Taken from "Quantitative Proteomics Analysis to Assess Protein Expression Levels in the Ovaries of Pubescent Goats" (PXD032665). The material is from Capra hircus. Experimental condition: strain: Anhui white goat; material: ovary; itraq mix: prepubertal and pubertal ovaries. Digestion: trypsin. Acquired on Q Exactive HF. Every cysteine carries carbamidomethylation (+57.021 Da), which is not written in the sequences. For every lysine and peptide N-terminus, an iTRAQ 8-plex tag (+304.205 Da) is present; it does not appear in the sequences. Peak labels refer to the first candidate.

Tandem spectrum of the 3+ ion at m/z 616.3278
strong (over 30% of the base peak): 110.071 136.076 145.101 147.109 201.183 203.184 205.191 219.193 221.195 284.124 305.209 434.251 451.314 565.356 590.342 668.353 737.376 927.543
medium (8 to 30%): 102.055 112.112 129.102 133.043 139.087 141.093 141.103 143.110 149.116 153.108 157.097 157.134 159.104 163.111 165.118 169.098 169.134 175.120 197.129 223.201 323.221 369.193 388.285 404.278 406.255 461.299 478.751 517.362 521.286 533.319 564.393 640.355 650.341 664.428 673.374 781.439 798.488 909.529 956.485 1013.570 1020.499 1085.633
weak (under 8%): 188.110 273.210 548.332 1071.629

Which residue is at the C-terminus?
Lysine, i.e. K.

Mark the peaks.
y1 451.31 | y2 565.36 | y3 664.43 | y6 1013.57 | b1 434.25 | b2 533.32 | b3 590.34 | b4 737.38 | b7 1020.50 | y2-NH3 548.33 | b4-CH4SO 673.37 | a1 406.26 | internal PAD 284.12 | E immonium 102.06 | Y immonium 136.08 | whole tag 305.21

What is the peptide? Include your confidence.
EVGM(+15.99)PADYVNK, near certain, 99%

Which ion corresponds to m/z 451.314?
m/z 451.314 is assigned as y1, that is, the last residue (K), charge 1+.

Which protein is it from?
Cullin-5 (CUL5, A0A452FUS4), residues 482 to 492.

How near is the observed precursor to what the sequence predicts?
Calculated m/z: 616.3325; error: -7.6 ppm.

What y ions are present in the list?
y1, y2, y3 and y6.